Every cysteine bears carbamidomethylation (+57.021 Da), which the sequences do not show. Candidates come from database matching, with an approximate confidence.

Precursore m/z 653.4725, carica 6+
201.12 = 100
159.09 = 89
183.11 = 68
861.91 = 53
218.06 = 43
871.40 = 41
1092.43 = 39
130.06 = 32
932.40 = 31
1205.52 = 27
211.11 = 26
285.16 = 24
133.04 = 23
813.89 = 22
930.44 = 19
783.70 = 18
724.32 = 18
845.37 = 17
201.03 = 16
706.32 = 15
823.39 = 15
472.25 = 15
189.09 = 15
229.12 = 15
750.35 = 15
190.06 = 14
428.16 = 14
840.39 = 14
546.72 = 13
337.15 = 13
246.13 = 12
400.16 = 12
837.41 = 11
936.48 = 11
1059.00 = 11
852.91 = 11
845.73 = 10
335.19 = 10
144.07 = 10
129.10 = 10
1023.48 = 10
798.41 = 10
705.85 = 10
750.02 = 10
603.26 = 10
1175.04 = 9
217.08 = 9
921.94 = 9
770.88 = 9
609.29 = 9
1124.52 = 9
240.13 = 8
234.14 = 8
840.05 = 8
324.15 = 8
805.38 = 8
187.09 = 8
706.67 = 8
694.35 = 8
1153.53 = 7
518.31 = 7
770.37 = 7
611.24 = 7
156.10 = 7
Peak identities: 234.14 -> y2 +SK; 335.19 -> y3 +T; 472.25 -> y4 +H; 845.37 -> y8; 932.40 -> y9 +S; 1092.43 -> y10 +C; 546.72 -> y10^2; 1205.52 -> y11 +L; 603.26 -> y11^2; 861.91 -> y16^2; 930.44 -> y17^2 +H; 1023.48 -> y18^2 +W; 1059.00 -> y19^2 +A; 1124.52 -> y20^2 +M; 750.02 -> y20^3; 1175.04 -> y21^2 +T; 783.70 -> y21^3; 845.73 -> y22^3 +W; 229.12 -> b2 +EV; 129.10 -> y1-H2O; 852.91 -> y16-H2O^2; 211.11 -> b2-H2O; 428.16 -> b4-H2O; 201.12 -> a2; 189.09 -> TS internal; 190.06 -> GC-CO internal; 217.08 -> ES internal; 218.06 -> GC internal; 324.15 -> WH internal; 518.31 -> PLGHI internal; 133.04 -> imm(C(cam)); 750.35 -> y20^3 iso1
Candidates, best first:
* EVGCIEGAHESIVWTMAWHPLGHILCSGSNDHTSK - 90%
PTMs: only the fixed ones; Formula: C169H255N49O53S3; Calculated mass: 3914.7927 Da; Precursor mass error: -0.3 ppm; Bond coverage: 15 of 34; Residues whose order the peaks leave open: E1-V2, G3-V13, P20-I24, G28-D31, S34-K35

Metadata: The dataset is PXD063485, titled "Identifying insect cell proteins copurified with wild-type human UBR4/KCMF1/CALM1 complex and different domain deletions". Origin (species): Trichoplusia ni. Digest: trypsin. Run on Orbitrap Exploris 480, fragmented with HCD.